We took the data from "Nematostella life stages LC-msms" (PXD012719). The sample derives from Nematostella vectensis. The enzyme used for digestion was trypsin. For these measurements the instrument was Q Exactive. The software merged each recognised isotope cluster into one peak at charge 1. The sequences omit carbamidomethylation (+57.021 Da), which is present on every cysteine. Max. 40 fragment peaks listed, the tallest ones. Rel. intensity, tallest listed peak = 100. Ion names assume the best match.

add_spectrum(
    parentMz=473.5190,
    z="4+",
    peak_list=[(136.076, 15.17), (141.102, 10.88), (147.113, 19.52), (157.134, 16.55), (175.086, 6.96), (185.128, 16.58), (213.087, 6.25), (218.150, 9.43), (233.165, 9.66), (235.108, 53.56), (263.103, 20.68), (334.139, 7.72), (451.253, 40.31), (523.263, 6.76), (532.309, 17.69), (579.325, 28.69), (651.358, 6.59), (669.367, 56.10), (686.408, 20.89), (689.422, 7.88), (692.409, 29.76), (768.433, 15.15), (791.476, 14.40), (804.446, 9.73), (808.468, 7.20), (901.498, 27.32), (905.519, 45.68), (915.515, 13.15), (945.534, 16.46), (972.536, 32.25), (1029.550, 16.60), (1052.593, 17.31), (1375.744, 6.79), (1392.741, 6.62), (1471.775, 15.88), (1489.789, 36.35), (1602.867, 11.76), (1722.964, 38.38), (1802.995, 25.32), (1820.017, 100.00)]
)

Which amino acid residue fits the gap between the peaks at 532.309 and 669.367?
gap=137.058; residue=histidine (H); residue mass=137.059

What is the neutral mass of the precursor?
The neutral mass is 1890.047 Da, from (m/z − 1.00728) × 4.

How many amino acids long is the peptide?
The peptide is 17 residues long.

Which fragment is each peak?
147.113 = y1, 218.150 = y2, 532.309 = y5, 669.367 = y6, 768.433 = y7, 1029.550 = y9, 1722.964 = y15, 1820.017 = y16, 651.358 = y6-H2O, 1802.995 = y16-NH3, 141.102 = a2, 157.134 = IA-CO internal, 185.128 = IA internal, 213.087 = PD internal, 579.325 = PIRPD internal, 692.409 = PIRPDL internal

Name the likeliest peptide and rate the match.
1. APIRPDLVNFVHSNIAK - 0.99

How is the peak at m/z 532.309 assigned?
The annotation at m/z 532.309 is y5, which stands for the last 5 residues (SNIAK), charge 1+.